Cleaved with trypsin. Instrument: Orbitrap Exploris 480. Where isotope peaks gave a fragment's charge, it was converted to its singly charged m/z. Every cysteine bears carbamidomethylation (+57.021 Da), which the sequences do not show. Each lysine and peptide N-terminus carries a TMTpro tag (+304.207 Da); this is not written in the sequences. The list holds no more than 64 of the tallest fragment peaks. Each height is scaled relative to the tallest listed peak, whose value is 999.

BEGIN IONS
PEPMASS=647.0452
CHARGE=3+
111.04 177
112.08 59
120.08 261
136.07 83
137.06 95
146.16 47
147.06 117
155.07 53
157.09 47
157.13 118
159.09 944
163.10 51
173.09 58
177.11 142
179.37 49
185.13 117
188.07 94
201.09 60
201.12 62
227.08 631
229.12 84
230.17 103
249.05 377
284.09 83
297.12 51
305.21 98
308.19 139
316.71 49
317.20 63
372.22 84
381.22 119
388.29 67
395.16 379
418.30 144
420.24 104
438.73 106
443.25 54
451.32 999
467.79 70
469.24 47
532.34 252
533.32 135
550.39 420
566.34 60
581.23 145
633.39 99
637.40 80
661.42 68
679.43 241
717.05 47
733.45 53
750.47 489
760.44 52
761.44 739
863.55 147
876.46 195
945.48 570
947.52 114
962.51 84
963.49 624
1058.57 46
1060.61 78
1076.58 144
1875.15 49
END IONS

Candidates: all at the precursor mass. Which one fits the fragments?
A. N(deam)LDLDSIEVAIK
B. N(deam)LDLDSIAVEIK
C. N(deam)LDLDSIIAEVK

Answer: C, N(deam)LDLDSIIAEVK.

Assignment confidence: 99%
Ions assigned: int. IA-CO 157.13; int. AE-CO 173.09; int. IA 185.13; int. AE 201.09; int. SI 201.12; int. LD 229.12; intact tag 305.21; b1 420.24; y1 451.32; y7(2+) 532.34; b2 533.32; y2 550.39; y3-H2O 661.42; y3 679.43; y4 750.47; y11(2+) 760.44; y5 863.55; b5 876.46; b6-H2O 945.48; b6 963.49; b7-H2O 1058.57; b7 1076.58